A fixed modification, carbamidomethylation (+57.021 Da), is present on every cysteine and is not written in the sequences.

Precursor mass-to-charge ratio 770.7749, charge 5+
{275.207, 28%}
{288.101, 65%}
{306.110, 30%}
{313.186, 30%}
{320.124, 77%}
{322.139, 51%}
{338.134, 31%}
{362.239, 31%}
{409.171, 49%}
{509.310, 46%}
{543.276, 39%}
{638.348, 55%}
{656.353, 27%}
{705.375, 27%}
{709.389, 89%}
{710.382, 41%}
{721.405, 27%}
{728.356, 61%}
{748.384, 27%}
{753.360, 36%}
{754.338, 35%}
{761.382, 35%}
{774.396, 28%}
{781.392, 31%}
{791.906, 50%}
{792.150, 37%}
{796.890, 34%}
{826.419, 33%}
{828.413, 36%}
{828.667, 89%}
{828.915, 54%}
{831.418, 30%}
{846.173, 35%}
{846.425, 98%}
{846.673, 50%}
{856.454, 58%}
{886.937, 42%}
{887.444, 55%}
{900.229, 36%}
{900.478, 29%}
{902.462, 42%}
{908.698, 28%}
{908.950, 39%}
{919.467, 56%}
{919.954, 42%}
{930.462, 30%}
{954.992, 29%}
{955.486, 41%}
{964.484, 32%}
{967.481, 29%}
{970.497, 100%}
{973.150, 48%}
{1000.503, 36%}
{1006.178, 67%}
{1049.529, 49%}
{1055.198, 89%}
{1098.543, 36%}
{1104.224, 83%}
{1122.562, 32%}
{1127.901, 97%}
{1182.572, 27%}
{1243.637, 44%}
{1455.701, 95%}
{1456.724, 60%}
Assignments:
- y2, 275.207
- y3, 362.239
- y4, 509.310
- y5, 638.348
- y6, 709.389
- y7, 856.454
- y8, 970.497
- y11, 1243.637
- y13, 1455.701
- y13++, 728.356
- y14++, 796.890
- y18+++, 705.375
- y19+++, 748.384
- y23+++, 930.462
- y24+++, 973.150
- y25+++, 1006.178
- y26+++, 1055.198
- y27+++, 1104.224
- y28+++, 1127.901
- b3, 306.110
- b18+++, 753.360
- b20+++, 831.418
- b3-H2O, 288.101
- internal SSY-H2O, 320.124
- internal SYA, 322.139
- internal SSY, 338.134
- internal SSYA, 409.171
Ranking:
1. MSSYAFFVQTCREEHKKKHPDSSVNFAEFSKK [almost certain]
Mods: only the fixed ones; Molecular formula: C171H257N47O51S2; Theoretical neutral mass: 3848.8403 Da; Share of listed intensity explained: 49%; Backbone bonds with an ion: 20 of 31; Source protein: High mobility group protein B2 (HMGB2, P26583); Position in protein: 13-44; Measured neutral mass: 3848.838 Da; Order taken from the database: M1-S3, T10-E13, H15-K18, S22-V24

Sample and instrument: Source organism: Homo sapiens. Sample conditions: clinical group: rheumatoid arthritis; material: CD14+ monocytes; method: LC-MS/MS Q Exactive. Protease for the digest: trypsin. Ion dissociation was performed by HCD.